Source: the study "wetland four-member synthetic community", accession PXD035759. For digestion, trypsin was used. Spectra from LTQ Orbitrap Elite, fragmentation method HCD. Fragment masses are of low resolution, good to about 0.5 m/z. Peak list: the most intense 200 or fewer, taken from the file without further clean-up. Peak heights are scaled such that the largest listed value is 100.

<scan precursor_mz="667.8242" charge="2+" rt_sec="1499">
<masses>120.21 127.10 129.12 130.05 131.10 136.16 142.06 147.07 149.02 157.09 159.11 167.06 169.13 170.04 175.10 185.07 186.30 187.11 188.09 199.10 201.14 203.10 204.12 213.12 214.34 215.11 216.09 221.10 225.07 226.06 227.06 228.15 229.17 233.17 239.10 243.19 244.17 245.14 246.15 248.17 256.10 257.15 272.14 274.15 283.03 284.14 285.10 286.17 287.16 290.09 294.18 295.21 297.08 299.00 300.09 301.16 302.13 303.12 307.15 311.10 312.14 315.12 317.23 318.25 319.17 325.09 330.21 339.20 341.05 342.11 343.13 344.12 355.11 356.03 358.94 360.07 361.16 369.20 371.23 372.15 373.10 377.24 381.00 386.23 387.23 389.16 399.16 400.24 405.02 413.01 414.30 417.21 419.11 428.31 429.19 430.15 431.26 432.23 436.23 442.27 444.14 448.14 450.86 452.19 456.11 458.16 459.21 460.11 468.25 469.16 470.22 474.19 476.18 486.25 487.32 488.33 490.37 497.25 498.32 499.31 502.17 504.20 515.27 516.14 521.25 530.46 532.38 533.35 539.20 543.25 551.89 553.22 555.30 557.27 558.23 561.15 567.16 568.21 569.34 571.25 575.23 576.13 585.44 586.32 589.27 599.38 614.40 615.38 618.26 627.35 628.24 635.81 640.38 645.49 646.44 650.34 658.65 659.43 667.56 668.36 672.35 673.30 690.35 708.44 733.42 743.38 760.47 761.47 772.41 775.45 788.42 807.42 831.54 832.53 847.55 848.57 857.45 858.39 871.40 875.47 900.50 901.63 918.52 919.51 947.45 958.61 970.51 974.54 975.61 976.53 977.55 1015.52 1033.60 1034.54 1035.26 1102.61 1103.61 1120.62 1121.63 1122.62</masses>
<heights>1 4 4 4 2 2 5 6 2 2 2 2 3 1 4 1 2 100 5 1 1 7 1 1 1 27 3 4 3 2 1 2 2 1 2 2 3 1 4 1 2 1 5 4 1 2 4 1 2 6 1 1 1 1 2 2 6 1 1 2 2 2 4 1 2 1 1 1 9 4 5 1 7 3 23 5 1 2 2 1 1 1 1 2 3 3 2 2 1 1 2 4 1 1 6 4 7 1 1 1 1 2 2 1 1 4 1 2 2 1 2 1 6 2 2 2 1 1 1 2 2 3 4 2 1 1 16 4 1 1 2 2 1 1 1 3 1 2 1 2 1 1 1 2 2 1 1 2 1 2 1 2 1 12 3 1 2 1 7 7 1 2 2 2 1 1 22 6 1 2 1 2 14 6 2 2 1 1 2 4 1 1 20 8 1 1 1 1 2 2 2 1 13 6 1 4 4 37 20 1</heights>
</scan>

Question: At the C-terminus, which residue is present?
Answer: Lysine (K)

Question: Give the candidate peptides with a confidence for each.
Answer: DVSDSADITNAVK 99%

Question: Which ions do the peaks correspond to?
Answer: 147.07: y1, 246.15: y2, 317.23: y3, 431.26: y4, 532.38: y5, 645.49: y6, 760.47: y7, 831.54: y8, 918.52: y9, 1033.60: y10, 1120.62: y11, 215.11: b2, 302.13: b3, 417.21: b4, 504.20: b5, 129.12: y1-H2O, 1102.61: y11-H2O, 1103.61: y11-NH3, 284.14: b3-H2O, 399.16: b4-H2O, 486.25: b5-H2O, 187.11: a2, 274.15: a3, 389.16: a4, 476.18: a5, 432.23: y4 13C, 533.35: y5 13C, 646.44: y6 13C, 761.47: y7 13C, 832.53: y8 13C, 919.51: y9 13C, 1034.54: y10 13C, 1121.63: y11 13C

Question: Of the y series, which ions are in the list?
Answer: y1, y2, y3, y4, y5, y6, y7, y8, y9, y10 and y11.

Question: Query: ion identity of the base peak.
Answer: You are looking at a2 at m/z 187.11, which corresponds to the first 2 residues (DV), charge 1+, minus CO.